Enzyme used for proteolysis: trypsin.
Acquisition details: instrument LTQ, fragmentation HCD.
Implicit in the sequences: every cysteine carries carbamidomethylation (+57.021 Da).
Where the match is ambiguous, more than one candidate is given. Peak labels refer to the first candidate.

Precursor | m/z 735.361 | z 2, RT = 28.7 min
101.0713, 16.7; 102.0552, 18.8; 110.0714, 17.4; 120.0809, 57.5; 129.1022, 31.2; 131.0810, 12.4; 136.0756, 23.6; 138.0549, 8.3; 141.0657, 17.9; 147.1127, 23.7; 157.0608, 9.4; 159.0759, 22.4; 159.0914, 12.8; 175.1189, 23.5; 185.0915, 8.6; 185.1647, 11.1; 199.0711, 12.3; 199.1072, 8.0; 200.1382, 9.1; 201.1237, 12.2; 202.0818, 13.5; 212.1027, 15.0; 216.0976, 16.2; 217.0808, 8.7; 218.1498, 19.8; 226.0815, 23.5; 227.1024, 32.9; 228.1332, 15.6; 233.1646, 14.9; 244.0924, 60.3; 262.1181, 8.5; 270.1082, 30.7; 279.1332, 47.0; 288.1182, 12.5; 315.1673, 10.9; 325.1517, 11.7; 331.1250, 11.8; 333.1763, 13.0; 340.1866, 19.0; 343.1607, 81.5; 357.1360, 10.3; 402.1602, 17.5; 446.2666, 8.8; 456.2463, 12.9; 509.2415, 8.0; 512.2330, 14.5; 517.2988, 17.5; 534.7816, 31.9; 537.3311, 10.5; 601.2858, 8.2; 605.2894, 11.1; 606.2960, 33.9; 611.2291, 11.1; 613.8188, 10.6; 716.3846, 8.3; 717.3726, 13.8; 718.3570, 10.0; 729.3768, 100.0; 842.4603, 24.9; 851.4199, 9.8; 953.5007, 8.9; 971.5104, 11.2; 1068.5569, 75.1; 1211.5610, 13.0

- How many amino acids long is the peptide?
  14 residues long.

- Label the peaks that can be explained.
  729.3768 (y7), 1068.5569 (y10), 534.7816 (y10^2+), 129.1022 (y1-18), 270.1082 (b3-18), 842.4603 (y8), 147.1127 (y1), 159.0759 (b2), 218.1498 (y2), 340.1866 (internal PEL), 102.0552 (E immonium), 141.0657 (b2-18), 517.2988 (y5), 402.1602 (b4), 512.2330 (internal PDALD), 333.1763 (y3), 288.1182 (b3), 131.0810 (a2), 201.1237 (y2-17), 331.1250 (internal SEN), 971.5104 (y9), 611.2291 (b6-17), 315.1673 (y3-18), 200.1382 (y2-18), 953.5007 (y9-18)

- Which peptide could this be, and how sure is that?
  ASENPELPDALDAK [near certain]

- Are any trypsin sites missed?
  Missed sites: 0.